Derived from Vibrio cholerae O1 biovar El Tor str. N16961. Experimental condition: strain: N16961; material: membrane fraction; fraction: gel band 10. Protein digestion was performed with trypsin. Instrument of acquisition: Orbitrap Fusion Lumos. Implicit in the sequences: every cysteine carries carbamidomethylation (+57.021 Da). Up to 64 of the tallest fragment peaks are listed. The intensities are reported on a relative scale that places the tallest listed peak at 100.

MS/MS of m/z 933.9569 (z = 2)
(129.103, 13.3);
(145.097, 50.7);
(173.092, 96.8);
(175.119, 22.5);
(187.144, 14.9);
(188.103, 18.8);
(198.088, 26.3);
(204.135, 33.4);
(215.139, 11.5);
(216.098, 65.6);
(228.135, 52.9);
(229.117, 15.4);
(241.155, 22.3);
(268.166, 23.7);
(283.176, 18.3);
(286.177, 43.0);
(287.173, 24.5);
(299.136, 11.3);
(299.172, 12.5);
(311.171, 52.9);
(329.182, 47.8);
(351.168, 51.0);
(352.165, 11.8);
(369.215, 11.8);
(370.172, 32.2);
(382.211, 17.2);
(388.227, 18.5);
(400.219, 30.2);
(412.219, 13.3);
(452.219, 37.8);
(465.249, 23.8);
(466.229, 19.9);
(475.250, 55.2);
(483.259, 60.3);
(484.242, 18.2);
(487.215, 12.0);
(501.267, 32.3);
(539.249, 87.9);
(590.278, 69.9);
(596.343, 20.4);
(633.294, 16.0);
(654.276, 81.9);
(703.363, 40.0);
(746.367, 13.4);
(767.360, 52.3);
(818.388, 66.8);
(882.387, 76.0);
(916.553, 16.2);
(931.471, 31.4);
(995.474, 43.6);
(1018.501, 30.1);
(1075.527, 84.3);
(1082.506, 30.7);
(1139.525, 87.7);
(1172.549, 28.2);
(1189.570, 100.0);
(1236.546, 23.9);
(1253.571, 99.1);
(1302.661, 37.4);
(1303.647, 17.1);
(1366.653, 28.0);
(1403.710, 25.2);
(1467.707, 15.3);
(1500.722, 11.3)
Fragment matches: y2 (204.135) | y3 (351.168) | y4 (452.219) | y5 (539.249) | y6 (654.276) | y7 (767.360) | y8 (882.387) | y9 (995.474) | y10 (1082.506) | y11 (1139.525) | y12 (1253.571) | y13 (1366.653) | y14 (1467.707) | b2 (173.092) | b3 (286.177) | b4 (400.219) | b5 (501.267) | y1-H2O (129.103) | y3-CH4SO (287.173) | y5-CH4SO (475.250) | y6-CH4SO (590.278) | y7-CH4SO (703.363) | y8-CH4SO (818.388) | y9-CH4SO (931.471) | y10-CH4SO (1018.501) | y11-CH4SO (1075.527) | y12-CH4SO (1189.570) | y12-NH3 (1236.546) | y13-CH4SO (1302.661) | y14-CH4SO (1403.710) | b3-H2O (268.166) | b4-H2O (382.211) | b5-H2O (483.259) | b5-NH3 (484.242) | b6-H2O (596.343) | a2 (145.097) | int(TL-CO) (187.144) | int(NT-CO) (188.103) | int(NT-H2O) (198.088) | int(TL) (215.139) | int(NT) (216.098) | int(IN) (228.135) | int(ID) (229.117) | int(AIN) (299.172) | int(INT-H2O) (311.171) | int(INT) (329.182)
Candidates:
#1 TAINTLNGSIDIDSTM[Oxidation]GK	99%
Chemical formula: C76H131N21O31S; Calculated mass: 1865.9041 Da; Precursor mass error: -2.6 ppm; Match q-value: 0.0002